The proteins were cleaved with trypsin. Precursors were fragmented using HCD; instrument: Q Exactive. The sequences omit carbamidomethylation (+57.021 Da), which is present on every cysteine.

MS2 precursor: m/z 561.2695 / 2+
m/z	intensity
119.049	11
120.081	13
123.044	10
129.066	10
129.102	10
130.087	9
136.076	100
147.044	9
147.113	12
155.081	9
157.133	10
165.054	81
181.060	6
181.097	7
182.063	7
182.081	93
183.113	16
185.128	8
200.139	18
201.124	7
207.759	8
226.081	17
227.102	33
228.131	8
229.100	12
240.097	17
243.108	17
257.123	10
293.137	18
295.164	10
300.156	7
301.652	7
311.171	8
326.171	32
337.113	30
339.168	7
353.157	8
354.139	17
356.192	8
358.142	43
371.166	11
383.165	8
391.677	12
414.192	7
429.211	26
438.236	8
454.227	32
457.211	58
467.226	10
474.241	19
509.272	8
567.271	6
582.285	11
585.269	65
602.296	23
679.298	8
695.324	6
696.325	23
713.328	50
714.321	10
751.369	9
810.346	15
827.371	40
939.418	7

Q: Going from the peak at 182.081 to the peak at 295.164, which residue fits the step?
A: The gap comes to 113.083. The residue that fits is leucine or isoleucine (L/I), residue mass 113.084.

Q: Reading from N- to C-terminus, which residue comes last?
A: Residue: tyrosine (Y).

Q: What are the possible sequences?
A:
* MPEVQQNIY - 95%

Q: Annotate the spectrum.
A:
136.076 → Y immonium
182.081 → y1
227.102 → int. PE
229.100 → b2
243.108 → int. QN
257.123 → int. QQ
295.164 → y2
326.171 → int. PEV
356.192 → int. VQQ
358.142 → b3
371.166 → int. QQN
454.227 → int. PEVQ
457.211 → b4
582.285 → int. PEVQQ
585.269 → b5
696.325 → int. PEVQQN
713.328 → b6
810.346 → b7-NH3
827.371 → b7

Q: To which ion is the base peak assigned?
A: m/z 136.076 corresponds to Y immonium, i.e. the immonium ion of tyrosine.